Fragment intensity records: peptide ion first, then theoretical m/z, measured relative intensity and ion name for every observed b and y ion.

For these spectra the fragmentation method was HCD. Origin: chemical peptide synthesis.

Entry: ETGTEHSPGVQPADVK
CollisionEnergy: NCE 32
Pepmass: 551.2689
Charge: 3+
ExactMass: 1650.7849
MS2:
(147.113 : 14) (y1)
(231.098 : 5) (b2)
(246.181 : 42) (y2)
(265.153 : 11) (y5(2+))
(361.208 : 7) (y3)
(432.245 : 8) (y4)
(455.753 : 4) (y9(2+))
(498.225 : 3) (b10(2+))
(529.298 : 100) (y5)
(567.799 : 3) (y11(2+))
(632.320 : 1) (y12(2+))
(655.268 : 2) (b6)
(657.357 : 9) (y6)
(711.355 : 13) (y14(2+))
(742.300 : 3) (b7)
(756.425 : 2) (y7)
(761.878 : 4) (y15(2+))
(813.446 : 4) (y8)
(896.374 : 3) (b9)
(910.499 : 15) (y9)
(995.443 : 5) (b10)
(997.531 : 3) (y10)
$$$$

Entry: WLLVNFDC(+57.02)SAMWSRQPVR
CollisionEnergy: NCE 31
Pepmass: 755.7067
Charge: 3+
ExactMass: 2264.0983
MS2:
(175.119 : 11) (y1)
(300.171 : 46) (b2)
(371.240 : 3) (y3)
(413.255 : 13) (b3)
(499.299 : 2) (y4)
(689.329 : 32) (y11(2+))
(746.843 : 12) (y12(2+))
(820.377 : 17) (y13(2+))
(877.398 : 66) (y14(2+))
(926.933 : 61) (y15(2+))
(983.475 : 100) (y16(2+))
(1040.017 : 21) (y17(2+))
$$$$

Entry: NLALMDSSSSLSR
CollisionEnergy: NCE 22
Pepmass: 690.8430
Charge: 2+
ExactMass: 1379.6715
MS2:
(175.119 : 3) (y1)
(228.134 : 79) (b2)
(262.151 : 8) (y2)
(299.171 : 88) (b3)
(375.235 : 3) (y3)
(412.255 : 52) (b4)
(462.267 : 6) (y4)
(485.219 : 3) (y9(2+))
(541.761 : 4) (y10(2+))
(543.296 : 12) (b5)
(549.299 : 11) (y5)
(577.280 : 12) (y11(2+))
(633.822 : 4) (y12(2+))
(636.331 : 11) (y6)
(658.323 : 8) (b6)
(723.363 : 22) (y7)
(745.355 : 5) (b7)
(832.387 : 2) (b8)
(838.390 : 64) (y8)
(969.431 : 100) (y9)
(1082.515 : 83) (y10)
(1153.552 : 76) (y11)
$$$$

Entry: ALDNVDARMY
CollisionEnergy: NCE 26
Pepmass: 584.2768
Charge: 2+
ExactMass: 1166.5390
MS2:
(182.081 : 8) (y1)
(185.128 : 30) (b2)
(300.155 : 15) (b3)
(313.122 : 6) (y2)
(377.681 : 1) (y6(2+))
(414.198 : 10) (b4)
(428.220 : 5) (b8(2+))
(434.703 : 1) (y7(2+))
(469.223 : 10) (y3)
(492.216 : 3) (y8(2+))
(493.740 : 1) (b9(2+))
(513.267 : 14) (b5)
(540.260 : 28) (y4)
(548.758 : 5) (y9(2+))
(628.294 : 2) (b6)
(655.287 : 100) (y5)
(699.331 : 1) (b7)
(754.355 : 23) (y6)
(855.432 : 7) (b8)
(868.398 : 30) (y7)
(983.425 : 86) (y8)
(986.472 : 5) (b9)
(1096.509 : 1) (y9)
$$$$

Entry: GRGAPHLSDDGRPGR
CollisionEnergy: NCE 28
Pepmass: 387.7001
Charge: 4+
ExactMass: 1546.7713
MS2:
(165.100 : 2) (y3(2+))
(171.598 : 1) (b4(2+))
(175.119 : 3) (y1)
(214.130 : 2) (b2)
(220.124 : 7) (b5(2+))
(232.140 : 1) (y2)
(243.151 : 1) (y4(2+))
(271.151 : 1) (b3)
(271.662 : 100) (y5(2+))
(288.654 : 40) (b6(2+))
(329.175 : 19) (y6(2+))
(329.193 : 13) (y3)
(342.188 : 15) (b4)
(345.196 : 9) (b7(2+))
(370.520 : 1) (y10(3+))
(386.688 : 5) (y7(2+))
(388.712 : 4) (b8(2+))
(402.871 : 2) (y11(3+))
(407.202 : 2) (b12(3+))
(430.204 : 54) (y8(2+))
(439.241 : 10) (b5)
(445.557 : 2) (y13(3+))
(446.225 : 8) (b9(2+))
(458.560 : 1) (b14(3+))
(485.294 : 1) (y4)
(486.746 : 63) (y9(2+))
(497.591 : 1) (y14(3+))
(503.739 : 32) (b10(2+))
(532.249 : 1) (b11(2+))
(542.316 : 1) (y5)
(555.276 : 5) (y10(2+))
(576.300 : 15) (b6)
(603.802 : 1) (y11(2+))
(657.343 : 1) (y6)
(689.384 : 1) (b7)
(859.402 : 1) (y8)
$$$$

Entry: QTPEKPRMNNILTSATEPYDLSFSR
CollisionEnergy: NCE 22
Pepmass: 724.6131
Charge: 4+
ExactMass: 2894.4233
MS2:
(175.119 : 1) (y1)
(262.151 : 1) (y2)
(409.219 : 1) (y3)
(492.743 : 17) (y8(2+))
(496.251 : 2) (y4)
(557.264 : 1) (y9(2+))
(594.977 : 1) (b16(3+))
(609.336 : 1) (y5)
(637.991 : 1) (b17(3+))
(711.880 : 1) (b12(2+))
(724.362 : 100) (y6)
(724.697 : 33) (b19(3+))
(762.404 : 1) (b13(2+))
(805.920 : 1) (b14(2+))
(841.438 : 2) (b15(2+))
(887.426 : 2) (y7)
(891.962 : 2) (b16(2+))
(956.483 : 9) (b17(2+))
(984.479 : 10) (y8)
(1113.521 : 1) (y9)
$$$$

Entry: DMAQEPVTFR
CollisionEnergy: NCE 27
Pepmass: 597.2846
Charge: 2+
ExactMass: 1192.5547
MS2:
(175.119 : 9) (y1)
(247.075 : 39) (b2)
(310.182 : 5) (y5(2+))
(318.112 : 14) (b3)
(322.187 : 4) (y2)
(446.170 : 4) (b4)
(522.303 : 3) (y4)
(575.213 : 8) (b5)
(619.356 : 100) (y5)
(748.399 : 58) (y6)
(876.457 : 39) (y7)
(947.495 : 33) (y8)
$$$$

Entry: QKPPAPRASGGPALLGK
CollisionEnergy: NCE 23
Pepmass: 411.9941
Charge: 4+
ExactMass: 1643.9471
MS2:
(147.113 : 18) (y1)
(159.113 : 4) (y3(2+))
(204.134 : 29) (y2)
(215.655 : 7) (y4(2+))
(299.700 : 21) (y6(2+))
(317.218 : 46) (y3)
(328.211 : 7) (y7(2+))
(375.224 : 4) (y12(3+))
(382.212 : 5) (b12(3+))
(405.891 : 18) (b13(3+))
(430.302 : 49) (y4)
(463.605 : 22) (y15(3+))
(495.778 : 4) (b10(2+))
(501.340 : 38) (y5)
(524.288 : 100) (b11(2+))
(562.333 : 54) (y12(2+))
(597.851 : 4) (y13(2+))
(598.392 : 5) (y6)
(608.333 : 29) (b13(2+))
(646.378 : 13) (y14(2+))
(655.414 : 10) (y7)
(664.875 : 6) (b14(2+))
(694.904 : 8) (y15(2+))
$$$$

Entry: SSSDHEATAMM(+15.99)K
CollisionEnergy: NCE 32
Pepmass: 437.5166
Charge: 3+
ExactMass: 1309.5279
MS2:
(147.113 : 74) (y1)
(175.071 : 100) (b2)
(294.148 : 100) (y2)
(322.120 : 53) (b6(2+))
(425.189 : 63) (y3)
(467.710 : 70) (y8(2+))
(496.226 : 51) (y4)
(514.189 : 7) (b5)
(525.223 : 21) (y9(2+))
(568.739 : 56) (y10(2+))
(597.273 : 45) (y5)
(612.255 : 42) (y11(2+))
(643.232 : 17) (b6)
(668.311 : 58) (y6)
(714.269 : 16) (b7)
(797.353 : 48) (y7)
(815.317 : 9) (b8)
$$$$